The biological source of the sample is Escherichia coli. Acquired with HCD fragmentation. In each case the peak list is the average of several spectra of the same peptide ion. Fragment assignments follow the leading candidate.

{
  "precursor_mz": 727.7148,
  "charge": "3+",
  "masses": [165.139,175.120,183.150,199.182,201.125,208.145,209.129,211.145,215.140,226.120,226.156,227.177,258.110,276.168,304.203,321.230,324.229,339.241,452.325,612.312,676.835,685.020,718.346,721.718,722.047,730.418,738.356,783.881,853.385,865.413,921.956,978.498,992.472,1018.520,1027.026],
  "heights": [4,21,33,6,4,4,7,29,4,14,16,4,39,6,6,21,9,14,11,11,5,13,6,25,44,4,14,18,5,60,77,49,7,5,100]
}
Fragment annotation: 175.120 = y1 +R, 738.356 = y7, 853.385 = y8 +D, 612.312 = y11^2 +TLR, 676.835 = y12^2 +E, 783.881 = y14^2 +DV, 865.413 = y15^2 +Y, 921.956 = y16^2 +I, 978.498 = y17^2 +I, 1027.026 = y18^2 +P, 685.020 = y18^3, 226.156 = b2 +KP, 339.241 = b3 +I, 452.325 = b4 +I, 730.418 = b6 +YD, 1018.520 = y18-17^2, 208.145 = b2-18, 209.129 = b2-17, 321.230 = b3-18, 721.718 = p-18^3, 722.047 = p-17^3, 183.150 = internal PI-28, 199.182 = internal II-28, 211.145 = internal PI, 215.140 = internal TL, 227.177 = internal II, 324.229 = internal PII
Proposed sequence: KPIIYDVETLRDGNSFSAR (confidence 0.99)
Modified residues: none | Formula: C96H153N27O31 | Calculated mass: 2180.1226 Da | Matched intensity: 88% | Cleavages seen: 11 of 18 | Protein match: Acyl-CoA thioesterase 2 (tesB, P0AGG2) | Residues whose order the peaks leave open: T9-R11, G13-A18